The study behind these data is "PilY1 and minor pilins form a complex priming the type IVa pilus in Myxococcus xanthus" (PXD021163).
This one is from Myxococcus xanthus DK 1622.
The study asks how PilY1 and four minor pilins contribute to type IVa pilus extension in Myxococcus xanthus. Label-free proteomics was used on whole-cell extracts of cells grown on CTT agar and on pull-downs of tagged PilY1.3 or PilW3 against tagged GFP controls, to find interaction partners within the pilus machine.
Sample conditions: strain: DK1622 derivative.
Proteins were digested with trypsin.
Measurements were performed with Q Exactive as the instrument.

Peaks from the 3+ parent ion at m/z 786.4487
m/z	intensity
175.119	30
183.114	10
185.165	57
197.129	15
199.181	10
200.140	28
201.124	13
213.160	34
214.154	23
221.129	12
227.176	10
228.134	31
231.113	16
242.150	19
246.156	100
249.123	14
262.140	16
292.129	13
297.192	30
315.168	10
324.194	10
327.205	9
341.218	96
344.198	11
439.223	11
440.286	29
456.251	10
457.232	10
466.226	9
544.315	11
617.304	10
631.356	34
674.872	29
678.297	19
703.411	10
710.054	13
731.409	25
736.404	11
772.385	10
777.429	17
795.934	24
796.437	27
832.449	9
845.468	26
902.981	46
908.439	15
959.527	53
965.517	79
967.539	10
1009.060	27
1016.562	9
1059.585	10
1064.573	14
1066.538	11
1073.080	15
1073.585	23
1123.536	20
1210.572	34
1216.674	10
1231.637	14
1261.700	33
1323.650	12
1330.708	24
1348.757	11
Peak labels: y1 = 175.119, int. LS-H2O = 183.114, a2 = 185.165, int. AK = 200.140, int. LS = 201.124, b2 = 213.160, int. VQ = 228.134, y2 = 246.156, int. PAK = 297.192, b3-NH3 = 324.194, int. VQV = 327.205, b3 = 341.218, b4 = 440.286, int. LDVE = 457.232, y12(2+) = 631.356, y13(2+) = 674.872, y7 = 731.409, y15(2+) = 795.934, y15(2+)+i = 796.437, y16(2+) = 845.468, y17(2+) = 902.981, y18(2+) = 959.527, y9 = 965.517, y19(2+) = 1009.060, y20-NH3(2+) = 1064.573, y20(2+) = 1073.080, y20(2+)+i = 1073.585, y12 = 1261.700
Leading candidate: LVQVLDVELSPAKPHASLVDAR
Confidence: very strong, 99%
Other possibilities: none found
PTMs: none
Chemical formula: C105H177N29O32
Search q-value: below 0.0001
Protein match: Transcriptional regulator, AraC family (MXAN_0631, Q1DEM4)
Location: 4-25
Species: Myxococcus xanthus
Residues whose order the peaks leave open: L1-V2, E8-L9, P11-K13, P14-H15, A16-D20